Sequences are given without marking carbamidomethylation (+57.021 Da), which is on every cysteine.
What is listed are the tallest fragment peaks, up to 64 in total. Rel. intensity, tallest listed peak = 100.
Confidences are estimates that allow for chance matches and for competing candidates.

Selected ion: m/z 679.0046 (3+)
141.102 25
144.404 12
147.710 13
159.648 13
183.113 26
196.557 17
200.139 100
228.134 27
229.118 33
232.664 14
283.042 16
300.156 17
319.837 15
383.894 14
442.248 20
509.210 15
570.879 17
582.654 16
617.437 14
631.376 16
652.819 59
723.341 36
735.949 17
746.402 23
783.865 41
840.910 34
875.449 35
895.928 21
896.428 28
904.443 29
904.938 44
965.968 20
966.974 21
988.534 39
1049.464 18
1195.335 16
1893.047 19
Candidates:
1. NIQLFDVRNPDEYQAGR (prob. 90%)
Mods: none; Elemental formula: C88H135N27O29; Calculated monoisotopic mass: 2033.9919 Da; Share of listed intensity explained: 43%; Backbone bonds with an ion: 5 of 16; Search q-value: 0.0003; From protein: Thiosulfate:glutathione sulfurtransferase-like (si:ch211-161h7.8, A0A671W8U0); Protein positions: 76-92; Taxon: Sparus aurata; Neutral mass: 2033.992 Da
Fragment matches: y6 = 723.341 | y9 = 1049.464 | y11 2+ = 652.819 | y13 2+ = 783.865 | y15 2+ = 904.443 | b2 = 228.134 | y15-NH3 2+ = 895.928 | a2 = 200.139 | y15-NH3 2+ isotope = 896.428 | y15 2+ isotope = 904.938
Likely co-fragmented peptide: LDAALEDLNGSLK/2 at m/z 679.86, with b2 = 229.118 | b3 = 300.156 | y6 = 631.376 | y7 = 746.402 | y8 = 875.449 | y9 = 988.534

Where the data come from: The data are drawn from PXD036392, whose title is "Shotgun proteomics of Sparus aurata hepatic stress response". The sample material stems from Sparus aurata. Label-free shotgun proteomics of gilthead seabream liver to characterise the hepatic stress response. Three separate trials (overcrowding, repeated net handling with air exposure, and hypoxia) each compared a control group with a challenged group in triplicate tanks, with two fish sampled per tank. Sample details: material: liver; trial: net handling; time: 45 days. Digested with trypsin. The instrument used was Q Exactive.